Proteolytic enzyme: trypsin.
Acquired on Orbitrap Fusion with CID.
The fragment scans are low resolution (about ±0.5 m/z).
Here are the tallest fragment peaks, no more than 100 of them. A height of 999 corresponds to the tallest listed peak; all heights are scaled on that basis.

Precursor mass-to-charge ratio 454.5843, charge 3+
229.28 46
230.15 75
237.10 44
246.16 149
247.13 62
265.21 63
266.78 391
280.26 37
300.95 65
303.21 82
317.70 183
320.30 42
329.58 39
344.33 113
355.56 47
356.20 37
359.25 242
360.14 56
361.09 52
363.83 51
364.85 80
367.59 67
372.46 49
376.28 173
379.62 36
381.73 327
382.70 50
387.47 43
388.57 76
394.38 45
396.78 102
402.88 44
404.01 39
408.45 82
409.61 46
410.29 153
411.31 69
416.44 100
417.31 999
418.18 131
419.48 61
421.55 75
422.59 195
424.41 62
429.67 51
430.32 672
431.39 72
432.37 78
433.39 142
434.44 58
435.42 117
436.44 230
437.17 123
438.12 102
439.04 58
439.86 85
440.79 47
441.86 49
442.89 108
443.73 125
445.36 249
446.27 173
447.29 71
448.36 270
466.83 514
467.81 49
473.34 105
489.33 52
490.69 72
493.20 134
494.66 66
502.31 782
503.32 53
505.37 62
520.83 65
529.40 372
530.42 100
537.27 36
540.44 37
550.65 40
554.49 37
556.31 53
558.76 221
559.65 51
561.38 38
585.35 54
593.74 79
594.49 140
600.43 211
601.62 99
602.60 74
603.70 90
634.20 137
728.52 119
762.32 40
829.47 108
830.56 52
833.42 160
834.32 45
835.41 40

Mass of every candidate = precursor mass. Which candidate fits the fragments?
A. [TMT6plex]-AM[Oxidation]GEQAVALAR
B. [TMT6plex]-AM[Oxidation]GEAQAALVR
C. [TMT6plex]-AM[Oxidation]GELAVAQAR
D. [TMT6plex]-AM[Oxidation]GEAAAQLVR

Option A.

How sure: very strong, 99%
Ions assigned: 246.16 [y2] | 265.21 [y5(2+)] | 359.25 [y3] | 360.14 [y3 isotope] | 381.73 [b5(2+)] | 417.31 [b6(2+)] | 430.32 [y4] | 431.39 [y4 isotope] | 448.36 [b2] | 466.83 [b7(2+)] | 502.31 [b8(2+)] | 505.37 [b3] | 529.40 [y5] | 530.42 [y5 isotope] | 558.76 [b9(2+)] | 594.49 [b10(2+)] | 600.43 [y6] | 601.62 [y6 isotope] | 728.52 [y7] | 762.32 [b5] | 833.42 [b6] | 834.32 [b6 isotope]